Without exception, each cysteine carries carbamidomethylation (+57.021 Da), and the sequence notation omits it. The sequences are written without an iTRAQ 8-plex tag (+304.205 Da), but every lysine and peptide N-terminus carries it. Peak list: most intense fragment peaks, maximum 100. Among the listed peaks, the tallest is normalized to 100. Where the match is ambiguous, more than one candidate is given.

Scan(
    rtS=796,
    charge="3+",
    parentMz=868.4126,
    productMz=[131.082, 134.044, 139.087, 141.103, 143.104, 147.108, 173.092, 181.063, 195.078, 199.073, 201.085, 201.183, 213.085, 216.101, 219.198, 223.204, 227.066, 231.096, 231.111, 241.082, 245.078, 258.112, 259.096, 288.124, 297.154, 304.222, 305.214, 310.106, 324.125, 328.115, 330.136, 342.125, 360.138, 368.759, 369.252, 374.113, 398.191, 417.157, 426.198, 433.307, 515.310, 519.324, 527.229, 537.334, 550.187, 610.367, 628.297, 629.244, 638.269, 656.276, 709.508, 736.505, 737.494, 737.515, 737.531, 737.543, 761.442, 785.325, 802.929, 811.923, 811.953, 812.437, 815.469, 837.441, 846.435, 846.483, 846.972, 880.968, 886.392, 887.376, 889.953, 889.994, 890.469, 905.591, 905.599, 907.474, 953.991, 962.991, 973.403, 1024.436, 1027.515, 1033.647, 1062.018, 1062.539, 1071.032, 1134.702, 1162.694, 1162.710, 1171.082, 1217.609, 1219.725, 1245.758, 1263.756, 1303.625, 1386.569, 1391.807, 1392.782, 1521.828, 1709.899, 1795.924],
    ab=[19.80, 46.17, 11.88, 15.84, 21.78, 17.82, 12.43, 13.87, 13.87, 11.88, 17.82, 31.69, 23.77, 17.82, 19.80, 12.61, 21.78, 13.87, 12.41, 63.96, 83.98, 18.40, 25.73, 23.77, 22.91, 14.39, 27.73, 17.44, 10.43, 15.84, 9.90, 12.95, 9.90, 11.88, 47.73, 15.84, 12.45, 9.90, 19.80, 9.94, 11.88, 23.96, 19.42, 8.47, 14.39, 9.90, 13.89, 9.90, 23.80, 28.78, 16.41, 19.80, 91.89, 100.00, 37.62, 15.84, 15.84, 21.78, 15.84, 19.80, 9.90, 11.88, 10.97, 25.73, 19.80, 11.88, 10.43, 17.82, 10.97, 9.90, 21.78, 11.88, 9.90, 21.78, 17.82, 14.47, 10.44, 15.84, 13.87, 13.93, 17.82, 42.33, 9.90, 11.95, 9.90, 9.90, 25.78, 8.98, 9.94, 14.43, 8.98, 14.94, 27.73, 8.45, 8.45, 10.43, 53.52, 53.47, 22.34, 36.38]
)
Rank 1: KPAQETEETSSQESAEED (confidence 99%)
Formula: C92[13C]14H171N27[15N]2O46
Share of listed intensity explained: 41%
Source protein: High mobility group protein HMGI-C (Hmga2, P52927)
Protein positions: 91-108
Neutral mass: 2602.216 Da
Fragment annotation: 134.044 y1, 245.078 y2-H2O, 297.154 internal PAQ, 305.214 tag ion, 342.125 internal ETE-H2O, 360.138 internal ETE, 369.252 b1^2+, 374.113 y3-H2O, 417.157 internal ESAE, 426.198 internal PAQE, 550.187 y5, 709.508 a1, 737.515 b1, 802.929 b9-H2O^2+, 811.953 b9^2+, 846.435 b10-H2O^2+, 889.953 b11-H2O^2+, 890.469 b11-NH3^2+, 905.599 b3, 953.991 b12-H2O^2+, 962.991 b12^2+, 1027.515 b13^2+, 1033.647 b4, 1062.018 b14-H2O^2+, 1062.539 b14-NH3^2+, 1071.032 b14^2+, 1134.702 a5, 1162.710 b5, 1171.082 b16^2+, 1245.758 b6-H2O, 1263.756 b6, 1392.782 b7, 1521.828 b8, 1709.899 b10

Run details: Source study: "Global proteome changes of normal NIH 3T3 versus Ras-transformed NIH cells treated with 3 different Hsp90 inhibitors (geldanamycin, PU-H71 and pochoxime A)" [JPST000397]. The sample analysed here came from Mus musculus. The sample: material: cultured fibroblast cells; time: 24 h treatment; medium: DMEM with 10% fetal bovine serum; mixed in run: normal NIH-3T3 and Ras-transformed NIH-3T3 cells treated with vehicle (DMSO), geldanamycin, PU-H71 or pochoxime A. Digestion was done with trypsin. Which instrument? TripleTOF 5600.